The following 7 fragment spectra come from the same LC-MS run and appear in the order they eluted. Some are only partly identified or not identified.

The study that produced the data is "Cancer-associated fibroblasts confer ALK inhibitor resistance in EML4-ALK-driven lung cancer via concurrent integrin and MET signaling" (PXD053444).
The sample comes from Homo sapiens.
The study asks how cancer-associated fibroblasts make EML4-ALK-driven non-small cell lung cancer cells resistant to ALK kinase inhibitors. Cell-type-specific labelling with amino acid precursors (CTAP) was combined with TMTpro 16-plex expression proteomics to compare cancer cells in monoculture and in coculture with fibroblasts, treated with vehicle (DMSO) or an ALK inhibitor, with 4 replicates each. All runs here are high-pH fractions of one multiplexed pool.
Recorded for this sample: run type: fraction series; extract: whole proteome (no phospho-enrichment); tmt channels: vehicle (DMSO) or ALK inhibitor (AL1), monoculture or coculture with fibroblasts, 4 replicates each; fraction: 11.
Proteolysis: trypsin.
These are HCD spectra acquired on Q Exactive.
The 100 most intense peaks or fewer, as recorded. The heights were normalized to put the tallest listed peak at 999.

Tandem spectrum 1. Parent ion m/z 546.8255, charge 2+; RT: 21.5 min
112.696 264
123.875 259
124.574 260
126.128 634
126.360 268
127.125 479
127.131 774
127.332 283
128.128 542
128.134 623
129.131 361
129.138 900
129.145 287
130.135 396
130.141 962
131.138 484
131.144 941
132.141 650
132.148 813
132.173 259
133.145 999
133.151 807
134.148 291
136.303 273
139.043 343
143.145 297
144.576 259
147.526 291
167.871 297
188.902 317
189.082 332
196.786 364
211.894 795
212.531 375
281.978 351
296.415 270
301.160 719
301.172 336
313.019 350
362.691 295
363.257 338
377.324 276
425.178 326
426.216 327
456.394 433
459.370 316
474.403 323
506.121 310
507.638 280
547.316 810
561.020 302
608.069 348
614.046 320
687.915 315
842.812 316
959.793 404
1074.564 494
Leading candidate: no reliable match

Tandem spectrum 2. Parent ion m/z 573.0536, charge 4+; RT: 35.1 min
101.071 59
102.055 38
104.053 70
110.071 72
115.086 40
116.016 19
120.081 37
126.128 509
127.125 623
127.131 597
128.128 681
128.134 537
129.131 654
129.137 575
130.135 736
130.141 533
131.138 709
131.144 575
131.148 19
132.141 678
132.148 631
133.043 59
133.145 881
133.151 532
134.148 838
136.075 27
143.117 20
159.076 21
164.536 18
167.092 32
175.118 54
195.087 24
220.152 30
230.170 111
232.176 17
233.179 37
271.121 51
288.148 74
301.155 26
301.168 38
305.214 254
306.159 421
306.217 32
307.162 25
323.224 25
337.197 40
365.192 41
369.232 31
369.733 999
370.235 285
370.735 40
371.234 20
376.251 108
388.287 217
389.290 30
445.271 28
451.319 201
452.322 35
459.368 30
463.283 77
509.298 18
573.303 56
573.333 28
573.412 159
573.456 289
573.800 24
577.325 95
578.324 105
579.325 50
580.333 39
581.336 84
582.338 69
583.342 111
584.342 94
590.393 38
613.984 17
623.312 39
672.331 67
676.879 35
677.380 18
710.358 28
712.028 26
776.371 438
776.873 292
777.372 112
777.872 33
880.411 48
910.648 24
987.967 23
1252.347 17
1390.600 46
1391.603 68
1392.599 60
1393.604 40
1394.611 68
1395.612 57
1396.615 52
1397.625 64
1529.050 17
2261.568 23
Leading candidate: [TMTpro]-ASC[Carbamidomethyl]QESARIEDMRK[TMTpro]
Match confidence: 90%
Other contenders: n/a
Modified residues: a TMTpro tag on the N-terminus, carbamidomethylation on C3 and a TMTpro tag on K14
Bond coverage: 6 of 13
From protein: NF-kappa-B essential modulator (IKBKG, Q9Y6K9)
Protein positions: 345-358
Order not fixed by the main ion series: Q4-E5, S6-D11, M12-R13
Peaks accounted for: y(1) = 451.319, y(3)^2 = 369.733, b(1) = 376.251, b(2) = 463.283, b(3) = 623.312, b(5) = 880.411, b(11)^2 = 776.371, y(2)-17 = 590.393, b(2)-18 = 445.271, immonium Q = 101.071, immonium E = 102.055, immonium M = 104.053, immonium C(cam) = 133.043, cleaved tag = 305.214, tag reporter = 126.128, tag reporter = 127.125, tag reporter = 127.131, tag reporter = 128.128, tag reporter = 128.134, tag reporter = 129.131, tag reporter = 129.137, tag reporter = 130.135, tag reporter = 130.141, tag reporter = 131.138, tag reporter = 131.144, tag reporter = 131.148, tag reporter = 132.141, tag reporter = 132.148, tag reporter = 133.145, tag reporter = 133.151, tag reporter = 134.148, cleaved tag isotope = 306.217, y(3)^2 isotope = 370.235, y(3)^2 2nd isotope = 370.735, y(3)^2 3rd isotope = 371.234, y(1) isotope = 452.322, b(11)^2 isotope = 776.873, b(11)^2 2nd isotope = 777.372, b(11)^2 3rd isotope = 777.872

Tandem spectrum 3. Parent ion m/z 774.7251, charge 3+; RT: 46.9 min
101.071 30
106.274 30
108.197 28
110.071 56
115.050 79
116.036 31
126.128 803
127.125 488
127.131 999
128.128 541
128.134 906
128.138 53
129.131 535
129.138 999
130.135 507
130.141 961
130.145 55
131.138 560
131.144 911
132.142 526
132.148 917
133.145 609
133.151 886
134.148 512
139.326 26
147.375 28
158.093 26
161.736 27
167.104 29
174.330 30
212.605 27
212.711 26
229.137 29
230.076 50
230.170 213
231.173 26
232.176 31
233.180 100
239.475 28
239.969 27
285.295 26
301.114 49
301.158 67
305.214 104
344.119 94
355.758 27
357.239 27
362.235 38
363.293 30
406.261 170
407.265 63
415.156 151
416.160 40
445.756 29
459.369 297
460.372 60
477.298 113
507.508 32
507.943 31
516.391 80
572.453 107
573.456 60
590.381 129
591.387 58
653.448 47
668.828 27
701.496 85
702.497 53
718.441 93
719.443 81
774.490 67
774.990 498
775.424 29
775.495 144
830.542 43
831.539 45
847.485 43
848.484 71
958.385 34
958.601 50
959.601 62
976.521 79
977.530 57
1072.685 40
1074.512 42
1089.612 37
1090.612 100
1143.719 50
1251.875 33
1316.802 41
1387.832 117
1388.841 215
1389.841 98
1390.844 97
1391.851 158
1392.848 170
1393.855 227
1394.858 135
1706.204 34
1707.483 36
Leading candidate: no reliable match

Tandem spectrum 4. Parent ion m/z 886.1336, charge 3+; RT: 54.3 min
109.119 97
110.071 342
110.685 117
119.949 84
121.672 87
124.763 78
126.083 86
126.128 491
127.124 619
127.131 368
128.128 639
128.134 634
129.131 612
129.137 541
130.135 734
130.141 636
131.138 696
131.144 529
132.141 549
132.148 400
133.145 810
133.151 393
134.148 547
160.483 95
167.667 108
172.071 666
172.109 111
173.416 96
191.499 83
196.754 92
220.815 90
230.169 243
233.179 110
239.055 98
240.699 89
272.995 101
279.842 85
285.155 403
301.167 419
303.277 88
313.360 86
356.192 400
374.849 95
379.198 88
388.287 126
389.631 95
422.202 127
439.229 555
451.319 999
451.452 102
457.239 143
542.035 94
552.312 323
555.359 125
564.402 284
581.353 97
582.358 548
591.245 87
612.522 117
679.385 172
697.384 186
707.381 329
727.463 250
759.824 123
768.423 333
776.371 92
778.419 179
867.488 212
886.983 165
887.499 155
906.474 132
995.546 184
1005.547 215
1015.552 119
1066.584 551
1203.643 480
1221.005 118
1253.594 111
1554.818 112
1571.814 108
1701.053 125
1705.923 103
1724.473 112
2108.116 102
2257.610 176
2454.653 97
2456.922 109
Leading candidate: unidentified

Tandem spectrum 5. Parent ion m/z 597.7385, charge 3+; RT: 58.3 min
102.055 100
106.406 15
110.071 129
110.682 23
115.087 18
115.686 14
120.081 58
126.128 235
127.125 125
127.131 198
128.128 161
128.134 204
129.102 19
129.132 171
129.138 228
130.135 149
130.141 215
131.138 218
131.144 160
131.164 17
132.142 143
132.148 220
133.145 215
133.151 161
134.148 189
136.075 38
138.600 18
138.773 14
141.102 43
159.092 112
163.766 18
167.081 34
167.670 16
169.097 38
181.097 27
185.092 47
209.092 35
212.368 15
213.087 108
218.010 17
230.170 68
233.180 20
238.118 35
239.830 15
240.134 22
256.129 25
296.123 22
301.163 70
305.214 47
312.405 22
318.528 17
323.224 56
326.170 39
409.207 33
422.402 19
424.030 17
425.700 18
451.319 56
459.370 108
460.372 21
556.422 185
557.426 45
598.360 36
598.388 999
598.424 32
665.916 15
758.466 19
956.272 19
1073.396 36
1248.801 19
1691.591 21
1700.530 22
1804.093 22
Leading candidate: no reliable match

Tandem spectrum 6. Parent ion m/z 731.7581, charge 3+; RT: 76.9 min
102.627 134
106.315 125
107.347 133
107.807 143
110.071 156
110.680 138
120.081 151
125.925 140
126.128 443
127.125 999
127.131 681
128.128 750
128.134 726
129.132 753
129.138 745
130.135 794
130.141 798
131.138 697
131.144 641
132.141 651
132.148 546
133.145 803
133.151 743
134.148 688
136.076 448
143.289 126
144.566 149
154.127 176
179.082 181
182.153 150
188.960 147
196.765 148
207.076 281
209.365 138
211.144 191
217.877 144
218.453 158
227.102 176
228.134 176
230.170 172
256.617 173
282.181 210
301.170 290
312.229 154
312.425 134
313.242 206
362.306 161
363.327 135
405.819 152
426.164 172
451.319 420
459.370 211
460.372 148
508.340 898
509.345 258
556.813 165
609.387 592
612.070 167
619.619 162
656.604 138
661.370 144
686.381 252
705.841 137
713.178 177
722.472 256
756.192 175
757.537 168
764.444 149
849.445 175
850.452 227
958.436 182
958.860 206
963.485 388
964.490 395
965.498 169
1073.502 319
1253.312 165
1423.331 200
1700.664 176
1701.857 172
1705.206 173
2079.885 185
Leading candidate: [TMTpro]-FYAYNPLAGGLLTGK[TMTpro]
Match confidence: 95%
Other contenders: n/a
Modified residues: a TMTpro tag on the N-terminus and a TMTpro tag on K15
Bond coverage: 7 of 14
Order not fixed by the main ion series: F1-A3, P6-L11
Peaks accounted for: y(1) = 451.319, y(2) = 508.340, y(3) = 609.387, y(4) = 722.472, b(3) = 686.381, b(4) = 849.445, b(5) = 963.485, int GGL = 228.134, int PLA = 282.181, immonium F = 120.081, immonium Y = 136.076, tag reporter = 126.128, tag reporter = 127.125, tag reporter = 127.131, tag reporter = 128.128, tag reporter = 128.134, tag reporter = 129.132, tag reporter = 129.138, tag reporter = 130.135, tag reporter = 130.141, tag reporter = 131.138, tag reporter = 131.144, tag reporter = 132.141, tag reporter = 132.148, tag reporter = 133.145, tag reporter = 133.151, tag reporter = 134.148, y(2) isotope = 509.345, b(5) isotope = 964.490, b(5) 2nd isotope = 965.498

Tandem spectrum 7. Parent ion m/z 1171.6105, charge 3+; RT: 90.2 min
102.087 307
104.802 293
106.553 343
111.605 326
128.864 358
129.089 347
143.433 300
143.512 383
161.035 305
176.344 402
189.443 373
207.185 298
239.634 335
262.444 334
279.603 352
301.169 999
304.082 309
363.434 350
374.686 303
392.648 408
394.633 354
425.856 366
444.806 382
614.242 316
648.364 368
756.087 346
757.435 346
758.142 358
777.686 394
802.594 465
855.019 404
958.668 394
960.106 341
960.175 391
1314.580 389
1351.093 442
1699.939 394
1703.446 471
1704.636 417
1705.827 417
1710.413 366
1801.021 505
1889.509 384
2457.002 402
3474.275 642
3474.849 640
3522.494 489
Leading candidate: unknown